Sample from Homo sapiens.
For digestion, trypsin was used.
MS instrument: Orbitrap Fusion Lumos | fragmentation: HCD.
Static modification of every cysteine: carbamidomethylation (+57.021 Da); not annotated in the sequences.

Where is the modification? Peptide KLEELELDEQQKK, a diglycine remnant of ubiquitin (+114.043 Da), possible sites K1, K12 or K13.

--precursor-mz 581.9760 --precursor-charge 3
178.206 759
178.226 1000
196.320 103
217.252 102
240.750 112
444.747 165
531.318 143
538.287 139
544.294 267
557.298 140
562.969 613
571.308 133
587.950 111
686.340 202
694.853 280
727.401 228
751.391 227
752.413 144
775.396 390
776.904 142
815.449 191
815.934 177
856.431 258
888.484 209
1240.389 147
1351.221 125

K1 bears the modification, and the peptide is K[+114.0429]LEELELDEQQKK. Compatible with y11++ at 694.853, y6 at 775.396 and b6 at 856.431: K1. Not compatible: K12. ion(s): y11++ at 694.853, y6 at 775.396 and b6 at 856.431 | fits: K1 | does not fit: K13.

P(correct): 99%
Assignments: 444.747 y7++, 531.318 y4, 557.298 y9-NH3++, 686.340 y11-NH3++, 694.853 y11++, 727.401 b5, 751.391 y12++, 775.396 y6, 856.431 b6, 888.484 y7